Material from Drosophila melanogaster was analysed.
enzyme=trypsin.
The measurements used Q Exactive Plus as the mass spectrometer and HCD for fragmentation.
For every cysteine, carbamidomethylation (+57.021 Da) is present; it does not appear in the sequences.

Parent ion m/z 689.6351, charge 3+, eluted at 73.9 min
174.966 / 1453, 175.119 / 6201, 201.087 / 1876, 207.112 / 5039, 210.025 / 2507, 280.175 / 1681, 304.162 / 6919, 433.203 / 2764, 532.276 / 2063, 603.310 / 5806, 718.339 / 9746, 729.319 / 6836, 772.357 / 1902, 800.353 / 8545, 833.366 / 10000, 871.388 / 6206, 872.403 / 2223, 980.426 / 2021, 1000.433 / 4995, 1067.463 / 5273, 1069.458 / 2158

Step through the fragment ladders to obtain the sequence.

Given a precursor m/z of 689.6351 and a charge of 3+, the neutral mass equals 2065.883 Da.

y ladder, starting at 19.018 for water plus a proton, read from the C-terminus:
y1 175.119: +156.101 = R
y2 304.162: +129.043 = E
y3 433.203: +129.041 = E
y4 532.276: +99.073 = V
y5 603.310: +71.034 = A
y6 718.339: +115.029 = D
y7 833.366: +115.027 = D
y8 980.426: +147.060 = F
y9 1067.463: +87.037 = S
Step from the final y ion to the whole peptide (MH+): 999.43 = residues not identified by this step

We read the b series from the N-terminus, starting from a proton (1.007):
b 729.319: +728.312 = residues not identified by this step
b 800.353: +71.034 = A
b 871.388: +71.035 = A
b 1000.433: +129.045 = E

What the steps support is [728.312 Da]AAESFDDAVEER; they leave the rest open.

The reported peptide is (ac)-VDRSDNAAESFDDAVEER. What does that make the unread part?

The gap of 728.312 is (ac)-VDRSDN, calculated 728.309.
Its calculated mass is 2065.882 Da, and the precursor gives 2065.883.

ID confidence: confident
Marked peaks: 175.119 y1, 201.087 internal-AE, 207.112 b3²⁺, 304.162 y2, 433.203 y3, 532.276 y4, 603.310 y5, 718.339 y6, 729.319 b6, 772.357 a7, 800.353 b7, 833.366 y7, 871.388 b8, 980.426 y8, 1000.433 b9, 1067.463 y9, 1069.458 b10-H2O